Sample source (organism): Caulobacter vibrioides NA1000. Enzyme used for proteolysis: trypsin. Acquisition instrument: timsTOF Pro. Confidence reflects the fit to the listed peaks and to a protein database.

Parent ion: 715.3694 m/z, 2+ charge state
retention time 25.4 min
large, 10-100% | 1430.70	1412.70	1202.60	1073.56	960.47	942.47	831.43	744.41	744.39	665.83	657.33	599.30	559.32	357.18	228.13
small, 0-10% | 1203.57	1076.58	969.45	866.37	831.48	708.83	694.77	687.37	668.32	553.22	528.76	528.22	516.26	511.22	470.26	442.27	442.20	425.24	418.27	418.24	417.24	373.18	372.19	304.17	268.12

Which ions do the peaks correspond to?
304.17 y2 +ER, 417.24 y3 +L, 559.32 y5 +AA, 687.37 y6 +Q, 744.41 y7 +G, 831.43 y8 +S, 960.47 y9 +E, 1073.56 y10 +L, 1202.60 y11 +E, 665.83 y12++ +Q, 228.13 b2 +VQ, 357.18 b3 +E, 470.26 b4 +L, 599.30 b5 +E, 942.47 b9, 528.76 y10-NH3++, 657.33 y12-NH3++, 668.32 b6-H2O

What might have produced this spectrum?
VQELESGQAALER [0.99]

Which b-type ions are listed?
b2, b3, b4, b5 and b9.

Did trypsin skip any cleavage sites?
None were missed.